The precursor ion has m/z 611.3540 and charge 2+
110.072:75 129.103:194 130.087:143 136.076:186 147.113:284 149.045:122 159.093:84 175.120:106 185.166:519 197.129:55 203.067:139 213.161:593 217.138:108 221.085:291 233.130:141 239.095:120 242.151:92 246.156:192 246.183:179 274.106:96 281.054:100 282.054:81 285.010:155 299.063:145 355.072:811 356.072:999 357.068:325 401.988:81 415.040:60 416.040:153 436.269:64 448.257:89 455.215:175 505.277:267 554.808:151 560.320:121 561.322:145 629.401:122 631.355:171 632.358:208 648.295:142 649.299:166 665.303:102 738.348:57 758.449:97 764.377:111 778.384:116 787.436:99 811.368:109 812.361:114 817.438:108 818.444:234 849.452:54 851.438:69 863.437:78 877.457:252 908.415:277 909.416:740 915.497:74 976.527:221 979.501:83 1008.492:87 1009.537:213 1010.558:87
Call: LVGGHEGAGVVVK
Estimated confidence: near certain
Alternatives: nothing close
Modifications: none; Chemical formula: C54H92N16O16; Monoisotopic mass: 1220.6877 Da; Error: +4.7 ppm; Bond coverage: 9 of 12; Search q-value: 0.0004; Taxon: Saccharomyces cerevisiae; Cleavage: one end was not made by the enzyme; Stretches of unproven order: G7-G9
Ion assignments: Imm-H 110.072 | y1-18 129.103 | y1-17 130.087 | y1 147.113 | a2 185.166 | b2 213.161 | y2 246.183 | y9^2+ 448.257 | y11^2+ 505.277 | y12^2+ 554.808 | y7 629.401 | y8 758.449 | b9 778.384 | b10 877.457 | b11 976.527 | y11 1009.537

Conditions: Sample: Saccharomyces cerevisiae. Sample conditions: material: mitochondria; genotype: wild type; method: Orbitrap Exploris 480, DDA positive mode. The proteins were cleaved with trypsin. Tandem mass spectra were obtained by HCD.